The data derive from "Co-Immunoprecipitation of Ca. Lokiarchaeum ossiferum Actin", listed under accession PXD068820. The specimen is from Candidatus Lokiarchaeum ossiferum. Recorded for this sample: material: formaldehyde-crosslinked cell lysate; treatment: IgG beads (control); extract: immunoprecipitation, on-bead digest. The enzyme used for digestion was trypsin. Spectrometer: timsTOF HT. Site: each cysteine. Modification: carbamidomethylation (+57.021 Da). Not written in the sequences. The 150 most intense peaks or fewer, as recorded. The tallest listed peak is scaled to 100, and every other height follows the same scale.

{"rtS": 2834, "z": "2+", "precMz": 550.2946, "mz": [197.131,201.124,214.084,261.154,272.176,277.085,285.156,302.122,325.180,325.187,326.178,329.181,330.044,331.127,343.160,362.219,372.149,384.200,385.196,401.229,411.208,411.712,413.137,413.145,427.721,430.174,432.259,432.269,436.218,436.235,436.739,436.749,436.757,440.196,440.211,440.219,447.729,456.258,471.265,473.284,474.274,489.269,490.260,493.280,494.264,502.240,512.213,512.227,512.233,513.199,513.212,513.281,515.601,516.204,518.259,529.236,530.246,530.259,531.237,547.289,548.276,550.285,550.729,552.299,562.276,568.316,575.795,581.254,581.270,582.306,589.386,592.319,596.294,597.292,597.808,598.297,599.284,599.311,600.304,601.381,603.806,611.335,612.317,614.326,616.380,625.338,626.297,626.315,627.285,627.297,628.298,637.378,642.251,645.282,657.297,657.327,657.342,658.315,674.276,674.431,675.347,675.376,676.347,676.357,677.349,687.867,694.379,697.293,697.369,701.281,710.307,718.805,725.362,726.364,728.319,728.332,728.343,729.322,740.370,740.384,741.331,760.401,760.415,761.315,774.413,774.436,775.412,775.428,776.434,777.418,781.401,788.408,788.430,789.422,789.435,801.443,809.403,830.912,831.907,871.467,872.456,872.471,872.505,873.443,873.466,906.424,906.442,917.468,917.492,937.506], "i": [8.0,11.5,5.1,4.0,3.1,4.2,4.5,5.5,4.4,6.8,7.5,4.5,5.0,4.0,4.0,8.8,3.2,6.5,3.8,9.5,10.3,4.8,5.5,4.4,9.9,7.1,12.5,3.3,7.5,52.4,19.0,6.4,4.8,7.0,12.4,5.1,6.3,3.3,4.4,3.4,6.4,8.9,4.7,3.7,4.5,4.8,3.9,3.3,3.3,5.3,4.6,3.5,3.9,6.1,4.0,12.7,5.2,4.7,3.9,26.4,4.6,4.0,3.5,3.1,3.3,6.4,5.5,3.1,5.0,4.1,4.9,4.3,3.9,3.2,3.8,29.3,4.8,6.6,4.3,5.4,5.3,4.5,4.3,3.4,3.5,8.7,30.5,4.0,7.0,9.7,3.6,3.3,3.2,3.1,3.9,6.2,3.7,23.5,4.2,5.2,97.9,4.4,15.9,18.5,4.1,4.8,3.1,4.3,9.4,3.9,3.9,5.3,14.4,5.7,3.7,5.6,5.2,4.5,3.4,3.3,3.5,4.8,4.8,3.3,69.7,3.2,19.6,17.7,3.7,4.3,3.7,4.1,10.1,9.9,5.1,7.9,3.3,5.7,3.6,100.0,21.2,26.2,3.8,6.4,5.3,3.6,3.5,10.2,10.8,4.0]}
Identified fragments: 201.124 -> a2, 325.187 -> internal PVQ, 343.160 -> internal VQD, 427.721 -> y7-NH3++, 430.174 -> internal QDW, 432.259 -> y3, 436.235 -> y7++, 436.739 -> y7++ 13C, 440.211 -> internal PVQD, 529.236 -> internal VQDW, 530.259 -> y4-NH3, 547.289 -> y4, 626.297 -> internal PVQDW, 627.297 -> internal PVQDW 13C, 628.298 -> internal PVQDW 13C2, 657.327 -> y5-H2O, 658.315 -> y5-NH3, 675.347 -> y5, 676.347 -> y5 13C, 677.349 -> y5 13C2, 725.362 -> internal PVQDWV, 726.364 -> internal PVQDWV 13C, 774.413 -> y6, 775.412 -> y6 13C, 871.467 -> y7, 872.471 -> y7 13C
Best candidate: DLPVQDWVK
Estimated confidence: firm
Chemical formula: C51H78N12O15
Precursor error: +3.4 ppm
Matched intensity: 47%
Bonds covered: 5 of 8
Neutral mass: 1098.575 Da